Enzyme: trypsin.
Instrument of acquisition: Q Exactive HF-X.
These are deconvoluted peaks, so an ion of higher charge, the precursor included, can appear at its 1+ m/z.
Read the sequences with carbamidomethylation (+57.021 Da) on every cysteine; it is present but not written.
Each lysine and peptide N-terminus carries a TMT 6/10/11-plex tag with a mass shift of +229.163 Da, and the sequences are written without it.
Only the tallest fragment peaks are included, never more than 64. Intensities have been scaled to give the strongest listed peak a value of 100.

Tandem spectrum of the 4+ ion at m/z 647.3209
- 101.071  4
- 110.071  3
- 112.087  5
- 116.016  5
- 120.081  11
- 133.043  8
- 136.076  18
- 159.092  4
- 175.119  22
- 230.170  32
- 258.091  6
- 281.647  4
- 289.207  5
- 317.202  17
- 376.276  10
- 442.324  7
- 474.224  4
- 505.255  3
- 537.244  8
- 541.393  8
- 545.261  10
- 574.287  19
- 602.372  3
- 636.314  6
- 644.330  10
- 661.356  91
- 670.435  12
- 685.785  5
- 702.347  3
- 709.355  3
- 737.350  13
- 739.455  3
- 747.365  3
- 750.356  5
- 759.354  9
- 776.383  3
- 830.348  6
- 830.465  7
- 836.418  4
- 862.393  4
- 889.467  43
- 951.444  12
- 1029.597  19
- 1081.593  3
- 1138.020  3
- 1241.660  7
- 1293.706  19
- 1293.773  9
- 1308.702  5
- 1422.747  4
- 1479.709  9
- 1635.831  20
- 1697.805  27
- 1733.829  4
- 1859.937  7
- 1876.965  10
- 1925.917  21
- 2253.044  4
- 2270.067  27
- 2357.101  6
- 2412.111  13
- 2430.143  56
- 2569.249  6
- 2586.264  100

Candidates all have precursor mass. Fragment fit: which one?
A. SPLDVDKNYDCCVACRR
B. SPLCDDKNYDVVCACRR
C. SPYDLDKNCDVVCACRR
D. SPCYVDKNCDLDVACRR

Answer: D

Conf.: 99%
Assignments:
175.119 y1
281.647 y4^2
661.356 y5
776.383 y6
889.467 y7
1635.831 y11
2270.067 y16
317.202 b1
574.287 b3
737.350 b4
836.418 b5
951.444 b6
1308.702 b7
1422.747 b8
1697.805 b10
1925.917 b12
474.224 y3-17
545.261 y4-17
644.330 y5-17
759.354 y6-17
1733.829 y12-17
2253.044 y16-17
289.207 a1
709.355 a4
2586.264 p
258.091 int(PC)
747.365 int(DKNC)
112.087 immonium R-17
133.043 immonium C(cam)
136.076 immonium Y
230.170 whole tag